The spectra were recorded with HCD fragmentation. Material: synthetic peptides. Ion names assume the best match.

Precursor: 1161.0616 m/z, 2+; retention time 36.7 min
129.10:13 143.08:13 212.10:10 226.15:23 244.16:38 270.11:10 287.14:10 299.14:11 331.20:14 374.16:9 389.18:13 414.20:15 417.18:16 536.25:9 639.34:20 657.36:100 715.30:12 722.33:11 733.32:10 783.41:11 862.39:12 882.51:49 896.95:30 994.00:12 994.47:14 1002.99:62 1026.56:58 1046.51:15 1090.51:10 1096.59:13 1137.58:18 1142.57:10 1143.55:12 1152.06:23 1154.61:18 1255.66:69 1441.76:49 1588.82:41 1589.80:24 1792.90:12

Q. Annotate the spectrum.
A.
- y2 +PK, 244.16
- y3 +S, 331.20
- y7, 657.36
- y9 +PK, 882.51
- y11 +GS, 1026.56
- y12 +Q, 1154.61
- y13 +T, 1255.66
- y14 +W, 1441.76
- y15 +F, 1588.82
- y17 +GF, 1792.90
- y17^2, 896.95
- y19^2 +PD, 1002.99
- y20^2 +S, 1046.51
- b2 +AA, 143.08
- b5 +SSP, 414.20
- b8 +DGF, 733.32
- y1-H2O, 129.10
- y2-H2O, 226.15
- y7-H2O, 639.34
- y12-NH3, 1137.58
- y19-H2O^2, 994.00
- y19-NH3^2, 994.47
- b3-H2O, 212.10
- b4-H2O, 299.14
- b8-H2O, 715.30
- precursor-H2O^2, 1152.06
- int. PDG, 270.11
- int. TQG, 287.14
- int. PDGF, 417.18

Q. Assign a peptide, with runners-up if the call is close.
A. AASSPDGFFWTQGSPKPGTASPK
ID confidence: near certain, 99%